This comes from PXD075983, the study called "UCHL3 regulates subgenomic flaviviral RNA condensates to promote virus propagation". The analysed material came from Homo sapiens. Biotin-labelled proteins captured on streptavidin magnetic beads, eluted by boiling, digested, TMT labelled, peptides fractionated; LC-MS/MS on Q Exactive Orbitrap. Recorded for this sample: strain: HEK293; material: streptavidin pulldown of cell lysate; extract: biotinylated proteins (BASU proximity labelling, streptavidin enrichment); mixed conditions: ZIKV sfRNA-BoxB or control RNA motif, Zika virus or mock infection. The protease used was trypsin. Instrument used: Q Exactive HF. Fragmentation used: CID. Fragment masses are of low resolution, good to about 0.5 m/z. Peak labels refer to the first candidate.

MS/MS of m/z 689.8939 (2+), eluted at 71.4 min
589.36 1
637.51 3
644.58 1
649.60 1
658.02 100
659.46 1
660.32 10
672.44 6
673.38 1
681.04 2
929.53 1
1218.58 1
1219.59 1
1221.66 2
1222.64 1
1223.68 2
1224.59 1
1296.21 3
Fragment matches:
b6 929.53
y5-NH3 660.32
prec-H2O++ 681.04
Ranked matches:
* [TMTpro]-GQVLNIQM[Oxidation]R (90%)
Elemental formula: C52[13C]7H104N16[15N]2O17S | Mass error: +0.7 ppm | Matched intensity: 10% | Bond coverage: 1 of 8 | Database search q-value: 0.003 | Organism: Homo sapiens | Observed mass: 1377.773 Da | Order taken from the database: G1-I6, Q7-R9